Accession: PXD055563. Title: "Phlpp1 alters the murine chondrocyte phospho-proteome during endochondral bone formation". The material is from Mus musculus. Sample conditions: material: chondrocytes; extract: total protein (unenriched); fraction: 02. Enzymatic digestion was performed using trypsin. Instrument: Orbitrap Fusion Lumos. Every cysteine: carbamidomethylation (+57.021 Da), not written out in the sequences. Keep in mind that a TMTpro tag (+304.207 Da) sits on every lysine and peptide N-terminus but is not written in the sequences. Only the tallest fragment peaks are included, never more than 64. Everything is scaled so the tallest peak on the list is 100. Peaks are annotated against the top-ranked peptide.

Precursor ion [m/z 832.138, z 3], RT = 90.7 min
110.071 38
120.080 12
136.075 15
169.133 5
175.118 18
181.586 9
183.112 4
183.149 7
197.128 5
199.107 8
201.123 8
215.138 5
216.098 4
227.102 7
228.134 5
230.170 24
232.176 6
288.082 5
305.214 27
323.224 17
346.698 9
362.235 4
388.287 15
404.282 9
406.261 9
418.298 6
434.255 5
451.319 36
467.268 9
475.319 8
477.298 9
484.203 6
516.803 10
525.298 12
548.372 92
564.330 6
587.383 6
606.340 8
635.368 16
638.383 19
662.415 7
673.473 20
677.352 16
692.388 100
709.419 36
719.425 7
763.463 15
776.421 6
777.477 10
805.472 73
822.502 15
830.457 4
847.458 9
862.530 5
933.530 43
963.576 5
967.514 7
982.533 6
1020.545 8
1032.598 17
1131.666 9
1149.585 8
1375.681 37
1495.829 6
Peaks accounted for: 692.388 b5; 548.372 y2; 805.472 b6; 933.530 b7; 451.319 y1; 305.214 whole tag; 1032.598 b8; 635.368 b4; 763.463 y4; 777.477 a6; 406.261 b1; 1131.666 b9; 477.298 b2; 201.123 int(TV); 662.415 y3; 564.330 b3; 197.128 int(LT-H2O); 228.134 int(QV); 215.138 int(LT); 963.576 y6; 288.082 int(GDD); 862.530 y5; 183.112 int(TV-H2O); 216.098 int(TN)
Proposed peptides:
1) TASAGIQVVGDDLTVTNPK, near certain, 99%
Mods: only the fixed ones | Elemental formula: C96[13C]14H186N24[15N]4O36 | Monoisotopic mass: 2493.3936 Da | Bond coverage: 15 of 18 | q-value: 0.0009 | Taxon: Mus musculus | Observed mass: 2493.392 Da | Residues whose order the peaks leave open: G10-L13